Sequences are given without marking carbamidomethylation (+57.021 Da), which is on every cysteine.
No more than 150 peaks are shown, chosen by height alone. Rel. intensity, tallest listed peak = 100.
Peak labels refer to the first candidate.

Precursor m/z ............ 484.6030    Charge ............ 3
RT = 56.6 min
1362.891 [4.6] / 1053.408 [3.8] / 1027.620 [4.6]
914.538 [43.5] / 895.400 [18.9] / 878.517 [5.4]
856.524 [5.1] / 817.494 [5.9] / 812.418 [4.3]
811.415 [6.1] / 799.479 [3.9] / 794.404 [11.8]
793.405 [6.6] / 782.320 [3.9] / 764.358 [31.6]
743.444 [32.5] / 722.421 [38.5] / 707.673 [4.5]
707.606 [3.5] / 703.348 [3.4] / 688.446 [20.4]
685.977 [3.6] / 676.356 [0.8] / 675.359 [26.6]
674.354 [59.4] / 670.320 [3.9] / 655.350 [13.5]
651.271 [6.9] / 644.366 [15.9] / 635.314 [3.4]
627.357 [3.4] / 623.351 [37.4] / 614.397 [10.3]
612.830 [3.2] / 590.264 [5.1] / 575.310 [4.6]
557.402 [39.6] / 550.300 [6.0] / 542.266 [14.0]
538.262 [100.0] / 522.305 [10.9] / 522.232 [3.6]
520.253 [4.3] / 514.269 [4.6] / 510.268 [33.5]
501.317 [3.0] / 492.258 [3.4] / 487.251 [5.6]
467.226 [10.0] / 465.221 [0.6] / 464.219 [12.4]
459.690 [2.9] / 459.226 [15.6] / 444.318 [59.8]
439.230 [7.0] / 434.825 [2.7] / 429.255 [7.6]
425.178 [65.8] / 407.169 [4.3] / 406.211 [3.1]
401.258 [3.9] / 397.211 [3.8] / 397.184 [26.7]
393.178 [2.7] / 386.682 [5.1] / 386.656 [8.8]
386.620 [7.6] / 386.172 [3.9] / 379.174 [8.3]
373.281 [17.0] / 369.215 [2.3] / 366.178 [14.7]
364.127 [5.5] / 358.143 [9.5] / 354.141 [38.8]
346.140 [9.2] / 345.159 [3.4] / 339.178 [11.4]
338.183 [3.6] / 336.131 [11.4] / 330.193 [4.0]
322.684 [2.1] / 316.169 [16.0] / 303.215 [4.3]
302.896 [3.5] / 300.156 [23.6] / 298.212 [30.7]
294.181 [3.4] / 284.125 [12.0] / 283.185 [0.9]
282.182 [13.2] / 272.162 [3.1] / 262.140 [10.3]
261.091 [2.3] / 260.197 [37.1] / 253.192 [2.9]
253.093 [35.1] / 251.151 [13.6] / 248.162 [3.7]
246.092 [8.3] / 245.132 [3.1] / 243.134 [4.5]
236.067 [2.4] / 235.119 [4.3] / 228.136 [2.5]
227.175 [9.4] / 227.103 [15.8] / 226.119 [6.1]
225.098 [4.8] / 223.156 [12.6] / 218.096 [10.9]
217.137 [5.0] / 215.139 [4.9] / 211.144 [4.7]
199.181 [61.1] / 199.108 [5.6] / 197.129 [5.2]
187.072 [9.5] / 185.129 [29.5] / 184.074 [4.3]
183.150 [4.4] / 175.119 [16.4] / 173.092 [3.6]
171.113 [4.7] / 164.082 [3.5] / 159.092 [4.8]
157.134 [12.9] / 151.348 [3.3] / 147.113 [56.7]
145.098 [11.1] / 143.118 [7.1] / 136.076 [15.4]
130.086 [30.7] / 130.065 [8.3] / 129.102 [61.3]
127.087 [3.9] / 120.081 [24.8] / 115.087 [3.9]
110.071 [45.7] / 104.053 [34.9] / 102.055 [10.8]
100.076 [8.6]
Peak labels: 147.113 -> y1, 260.197 -> y2, 373.281 -> y3, 444.318 -> y4, 557.402 -> y5, 688.446 -> y6, 914.538 -> y8, 1027.620 -> y9, 173.092 -> b2, 425.178 -> b4, 538.262 -> b5, 635.314 -> b6, 764.358 -> b7, 895.400 -> b8, 129.102 -> y1-H2O, 130.086 -> y1-NH3, 799.479 -> y7-H2O, 407.169 -> b4-H2O, 520.253 -> b5-H2O, 145.098 -> a2, 397.184 -> a4, 510.268 -> a5, 298.212 -> internal IAL, 316.169 -> internal MIA, 336.131 -> internal TDH-H2O, 354.141 -> internal TDH, 358.143 -> internal PEM, 366.178 -> internal DHI, 429.255 -> internal MIAL, 467.226 -> internal TDHI, 542.266 -> internal PEMIA, 655.350 -> internal PEMIAL, 102.055 -> immonium E, 104.053 -> immonium M, 110.071 -> immonium H
Candidate: ATDHIPEMIALIK [confident, 99%]
PTMs: none
Formula: C65H110N16O19S
Calculated monoisotopic mass: 1450.7854 Da
Precursor mass error: +1.2 ppm
Backbone bonds with an ion: 10 of 12
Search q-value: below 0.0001
Residues the ladder does not order: A1-T2, D3-H4
Likely interfering peptide: ILEILNVR [z=2] - 175.119 -> y1, 227.175 -> b2, 501.317 -> y4, 614.397 -> y5, 743.444 -> y6, 856.524 -> y7

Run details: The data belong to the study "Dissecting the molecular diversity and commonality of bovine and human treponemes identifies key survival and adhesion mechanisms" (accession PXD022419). Sample conditions: organism: Treponema phagedenis; material: cell pellet. The peptides come from proteins digested with trypsin. Data were collected on Q Exactive.